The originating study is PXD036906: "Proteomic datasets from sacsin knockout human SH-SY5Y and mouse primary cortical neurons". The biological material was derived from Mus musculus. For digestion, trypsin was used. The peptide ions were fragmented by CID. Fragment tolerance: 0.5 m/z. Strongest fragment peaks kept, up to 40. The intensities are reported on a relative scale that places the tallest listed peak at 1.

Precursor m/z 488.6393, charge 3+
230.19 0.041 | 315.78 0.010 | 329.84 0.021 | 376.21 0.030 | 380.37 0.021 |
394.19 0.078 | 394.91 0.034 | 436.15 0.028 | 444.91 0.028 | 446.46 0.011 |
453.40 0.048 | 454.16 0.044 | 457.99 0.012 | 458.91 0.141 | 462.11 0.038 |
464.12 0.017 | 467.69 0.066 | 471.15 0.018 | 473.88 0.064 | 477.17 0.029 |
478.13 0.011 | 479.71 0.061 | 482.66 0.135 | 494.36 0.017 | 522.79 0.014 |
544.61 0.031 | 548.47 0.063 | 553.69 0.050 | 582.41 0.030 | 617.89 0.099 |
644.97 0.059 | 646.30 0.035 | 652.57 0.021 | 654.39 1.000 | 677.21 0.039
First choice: (tmt)-AK(tmt)EEATK(tmt), probability 99%
Calculated mass: 1462.8964 Da
Precursor error: -0.2 ppm
Order not fixed by the main ion series: K2-E3
Assignments: 376.21 y1, 458.91 b4++, 477.17 y2, 478.13 y2 isotope, 482.66 p-H2O+++, 548.47 y3, 582.41 y6++, 677.21 y4